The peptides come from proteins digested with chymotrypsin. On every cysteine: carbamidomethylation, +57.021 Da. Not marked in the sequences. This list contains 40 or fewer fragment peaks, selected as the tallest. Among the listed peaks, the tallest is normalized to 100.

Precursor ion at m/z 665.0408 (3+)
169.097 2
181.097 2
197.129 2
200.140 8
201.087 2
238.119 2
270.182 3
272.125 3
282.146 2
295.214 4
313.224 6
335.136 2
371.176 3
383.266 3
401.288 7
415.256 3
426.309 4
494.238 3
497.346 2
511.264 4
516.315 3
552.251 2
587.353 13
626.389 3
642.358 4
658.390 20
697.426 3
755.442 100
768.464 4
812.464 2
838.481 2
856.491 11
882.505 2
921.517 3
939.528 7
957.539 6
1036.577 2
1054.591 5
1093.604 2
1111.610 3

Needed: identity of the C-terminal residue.
Leucine or isoleucine, symbol L/I.

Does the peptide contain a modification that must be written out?
No, none.

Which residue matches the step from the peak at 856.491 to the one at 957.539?
A difference of 101.048 is observed; it matches threonine (T), residue mass 101.048.

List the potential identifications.
- AKIIAEAANGPTTPAADRIL (prob. 99%)

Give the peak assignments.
[(401.288, "y3 +RIL"), (516.315, "y4 +D"), (587.353, "y5 +A"), (658.390, "y6 +A"), (755.442, "y7 +P"), (856.491, "y8 +T"), (957.539, "y9 +T"), (1054.591, "y10 +P"), (1111.610, "y11 +G"), (200.140, "b2 +AK"), (313.224, "b3 +I"), (426.309, "b4 +I"), (497.346, "b5 +A"), (626.389, "b6 +E"), (697.426, "b7 +A"), (768.464, "b8 +A"), (882.505, "b9 +N"), (939.528, "b10 +G"), (1036.577, "b11 +P"), (838.481, "y8-H2O"), (1093.604, "y11-H2O"), (295.214, "b3-H2O"), (921.517, "b10-H2O"), (169.097, "int. PA"), (201.087, "int. AE"), (272.125, "int. AEA"), (511.264, "int. PAADR")]

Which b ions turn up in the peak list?
b2, b3, b4, b5, b6, b7, b8, b9, b10 and b11.

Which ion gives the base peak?
mz=755.442; ion=y7; description=the last 7 residues (PAADRIL), charge 1+